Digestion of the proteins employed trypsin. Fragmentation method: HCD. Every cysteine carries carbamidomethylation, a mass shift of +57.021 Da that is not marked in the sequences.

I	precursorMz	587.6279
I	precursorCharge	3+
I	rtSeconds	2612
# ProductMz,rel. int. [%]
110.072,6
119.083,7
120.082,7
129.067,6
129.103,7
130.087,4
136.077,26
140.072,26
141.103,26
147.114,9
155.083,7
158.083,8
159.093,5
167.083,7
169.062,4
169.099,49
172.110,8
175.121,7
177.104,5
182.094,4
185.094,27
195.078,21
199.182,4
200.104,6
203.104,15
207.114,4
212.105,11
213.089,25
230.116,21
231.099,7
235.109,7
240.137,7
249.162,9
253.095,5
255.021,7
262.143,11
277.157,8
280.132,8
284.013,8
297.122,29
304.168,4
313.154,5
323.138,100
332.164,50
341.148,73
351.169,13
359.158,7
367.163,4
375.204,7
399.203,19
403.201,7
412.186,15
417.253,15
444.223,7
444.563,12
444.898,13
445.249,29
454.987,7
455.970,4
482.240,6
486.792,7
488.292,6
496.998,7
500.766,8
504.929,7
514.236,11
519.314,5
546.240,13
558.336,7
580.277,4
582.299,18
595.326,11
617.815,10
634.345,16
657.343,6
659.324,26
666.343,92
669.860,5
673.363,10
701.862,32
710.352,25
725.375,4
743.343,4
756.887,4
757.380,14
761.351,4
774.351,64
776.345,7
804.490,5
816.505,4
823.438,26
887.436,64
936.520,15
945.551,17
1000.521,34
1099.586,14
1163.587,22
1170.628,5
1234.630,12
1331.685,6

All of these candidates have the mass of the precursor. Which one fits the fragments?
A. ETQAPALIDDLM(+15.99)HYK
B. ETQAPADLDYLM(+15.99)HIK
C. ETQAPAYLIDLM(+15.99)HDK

C. The number of matched b and y ions is 10 for A, 10 for B and 21 for C.

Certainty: confident, 99%
Fragment matches: 666.343 y11^2+, 341.148 b3-H2O, 774.351 y6, 887.436 y7, 332.164 int. PAY, 169.099 int. AP, 1000.521 y8, 701.862 y12^2+, 445.249 int. PAYL, 823.438 y7-CH4SO, 659.324 y5, 136.077 immonium Y, 141.103 int. AP-CO, 213.089 b2-H2O, 710.352 y6-CH4SO, 1163.587 y9, 230.116 int. TQ, 399.203 y3, 582.299 y9^2+, 634.345 y11-CH4SO^2+, 203.104 a2, 412.186 b4-H2O, 936.520 y8-CH4SO, 1099.586 y9-CH4SO, 757.380 y13-NH3^2+, 546.240 y4, 1234.630 y10, 262.143 y2, 595.326 y5-CH4SO, 212.105 int. TQ-H2O, 617.815 y10^2+, 673.363 int. PAYLID, 147.114 y1, 249.162 int. YL-CO, 500.766 y8^2+, 277.157 int. YL, 558.336 int. PAYLI, 240.137 int. APA, 231.099 b2, 403.201 int. APAY, 235.109 int. AY, 444.223 y7^2+, 129.103 y1-H2O, 359.158 b3, 1331.685 y11, 200.104 y3^2+, 657.343 y11-H2O^2+, 482.240 y4-CH4SO, 110.072 immonium H, 669.860 y12-CH4SO^2+, 253.095 int. HD, 1170.628 y10-CH4SO, 743.343 b7-H2O, 761.351 b7, 580.277 b6-H2O, 756.887 y13-H2O^2+, 130.087 y1-NH3, 207.114 int. AY-CO